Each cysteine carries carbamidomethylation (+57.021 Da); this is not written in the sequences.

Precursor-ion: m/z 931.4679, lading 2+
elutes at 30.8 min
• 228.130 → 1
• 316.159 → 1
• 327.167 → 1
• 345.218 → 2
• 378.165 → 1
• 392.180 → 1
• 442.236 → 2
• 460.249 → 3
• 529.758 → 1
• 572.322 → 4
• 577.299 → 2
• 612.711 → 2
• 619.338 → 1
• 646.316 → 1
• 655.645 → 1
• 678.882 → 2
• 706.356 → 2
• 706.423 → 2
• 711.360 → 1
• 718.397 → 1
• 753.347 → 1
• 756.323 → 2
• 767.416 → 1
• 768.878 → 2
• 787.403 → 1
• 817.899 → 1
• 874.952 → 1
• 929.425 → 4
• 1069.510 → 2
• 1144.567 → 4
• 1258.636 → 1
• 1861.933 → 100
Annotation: y9 = 929.43; y11 = 1144.57; y4 = 460.25; b5 = 442.24; y3 = 345.22; b8-H2O = 787.40; y15 2+ = 817.90; y6 = 646.32
Top hit: AGVVDYLSKPADADDVAR
Posterior probability: 0.90
Chemical formula: C80H128N22O29; Monoisotopic mass: 1860.9218 Da; Error: -0.3 ppm; Intensity explained: 12%; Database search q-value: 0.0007; Protein: Two-component receiver protein SpdR (spdR, A0A0H3C6B9); Residues: 106-123

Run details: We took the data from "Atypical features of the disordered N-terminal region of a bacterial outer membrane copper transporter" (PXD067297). The origin of the sample is Caulobacter vibrioides NA1000. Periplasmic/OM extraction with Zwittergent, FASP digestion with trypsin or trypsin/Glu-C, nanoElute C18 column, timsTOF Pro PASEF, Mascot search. Recorded for this sample: strain: NA1000; medium: PYE. Digestion of the proteins employed trypsin. Instrument used: timsTOF Pro.